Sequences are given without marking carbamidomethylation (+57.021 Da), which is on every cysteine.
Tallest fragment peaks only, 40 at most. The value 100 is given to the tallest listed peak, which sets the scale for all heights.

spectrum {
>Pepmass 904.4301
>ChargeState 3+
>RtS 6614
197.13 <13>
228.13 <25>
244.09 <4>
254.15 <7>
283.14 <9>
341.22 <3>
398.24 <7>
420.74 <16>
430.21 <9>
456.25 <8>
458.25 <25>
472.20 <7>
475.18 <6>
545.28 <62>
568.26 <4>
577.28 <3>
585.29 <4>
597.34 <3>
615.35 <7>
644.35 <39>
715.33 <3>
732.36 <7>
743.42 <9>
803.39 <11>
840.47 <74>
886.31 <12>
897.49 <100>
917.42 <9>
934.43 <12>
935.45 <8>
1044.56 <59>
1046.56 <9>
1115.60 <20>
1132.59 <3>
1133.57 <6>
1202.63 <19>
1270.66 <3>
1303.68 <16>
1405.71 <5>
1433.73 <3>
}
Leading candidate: LNLDEFAMGSSNETSAFGPVVSPWR, near certain
Modified residues: none; Precursor error: -0.5 ppm; Share of listed intensity explained: 84%; Cleavages seen: 17 of 24; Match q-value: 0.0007; Protein match: Glutamyl-tRNA(Gln) amidotransferase subunit A (gatA, A0A3G8M489); Residues: 121-145
Assigned peaks:
int(PV): 197.13
b2: 228.13
int(NE): 244.09
int(GPV): 254.15
b3: 341.22
y7^2+: 420.74
b4: 456.25
y3: 458.25
int(NLDE): 472.20
y4: 545.28
b5-NH3: 568.26
b5: 585.29
y5: 644.35
b6-NH3: 715.33
b6: 732.36
y6: 743.42
b7: 803.39
y7: 840.47
y8: 897.49
b8: 934.43
y9: 1044.56
y10: 1115.60
y11: 1202.63
y12: 1303.68

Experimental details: Source organism: Methylocystis hydrogenophila. The study tests whether the type IIa methanotroph Methylocystis sp. strain SC2 can use hydrogen together with methane to raise biomass and protein yield. Cultures were grown at different CH4/O2 ratios with or without added H2, and their proteomes were compared by label-free proteomics. Experimental condition: strain: SC2; material: cells. Enzyme used for proteolysis: trypsin. Which instrument? Q Exactive.